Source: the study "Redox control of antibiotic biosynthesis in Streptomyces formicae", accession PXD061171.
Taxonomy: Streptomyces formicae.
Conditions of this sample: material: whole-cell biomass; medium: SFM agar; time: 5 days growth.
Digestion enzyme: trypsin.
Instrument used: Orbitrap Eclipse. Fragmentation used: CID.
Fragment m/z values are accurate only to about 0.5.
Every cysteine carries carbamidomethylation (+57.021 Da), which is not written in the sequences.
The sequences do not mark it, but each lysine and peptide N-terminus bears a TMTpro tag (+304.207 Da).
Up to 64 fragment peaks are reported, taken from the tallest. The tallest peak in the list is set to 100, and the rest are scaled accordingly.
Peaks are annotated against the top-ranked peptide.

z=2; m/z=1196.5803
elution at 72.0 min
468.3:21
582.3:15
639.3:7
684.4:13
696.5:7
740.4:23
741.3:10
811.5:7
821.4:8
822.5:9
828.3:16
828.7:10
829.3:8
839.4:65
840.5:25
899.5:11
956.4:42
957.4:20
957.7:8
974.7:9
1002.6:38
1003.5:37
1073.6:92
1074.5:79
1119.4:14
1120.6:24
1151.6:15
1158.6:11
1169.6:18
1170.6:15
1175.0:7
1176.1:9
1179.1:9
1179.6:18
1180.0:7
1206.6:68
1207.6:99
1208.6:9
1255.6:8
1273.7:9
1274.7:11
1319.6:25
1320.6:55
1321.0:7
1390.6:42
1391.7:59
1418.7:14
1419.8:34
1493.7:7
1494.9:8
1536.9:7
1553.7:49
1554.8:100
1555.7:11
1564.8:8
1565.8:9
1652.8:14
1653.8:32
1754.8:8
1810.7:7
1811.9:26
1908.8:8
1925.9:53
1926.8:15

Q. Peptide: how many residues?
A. Number of residues: 19.

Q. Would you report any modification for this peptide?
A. No, nothing to report.

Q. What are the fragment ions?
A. b1 468.3 | b2 582.3 | b3 639.3 | y5 684.4 | b4 740.4 | b4+i 741.3 | a5 811.5 | b5-H2O 821.4 | b5-NH3 822.5 | y7 828.3 | b5 839.4 | b5+i 840.5 | y8 899.5 | y9 956.4 | y9+i 957.4 | a6 974.7 | b6 1002.6 | b7 1073.6 | b7+i 1074.5 | y10 1119.4 | a8 1158.6 | b8-NH3 1169.6 | b8-NH3+i 1170.6 | y11 1206.6 | b9-H2O 1255.6 | b9 1273.7 | y12 1319.6 | y13 1390.6 | b10-H2O 1418.7 | b11 1493.7 | y14 1553.7 | b12 1564.8 | b12+i 1565.8 | y15 1652.8 | y17 1810.7

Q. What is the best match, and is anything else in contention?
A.
1) YNGTVYAISYGAGSSCVYR (near certain)

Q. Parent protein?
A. Secreted protein (KY5_2425, A0A291Q7H0), residues 77 to 95.

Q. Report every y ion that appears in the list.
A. y5, y7, y8, y9, y10, y11, y12, y13, y14, y15 and y17.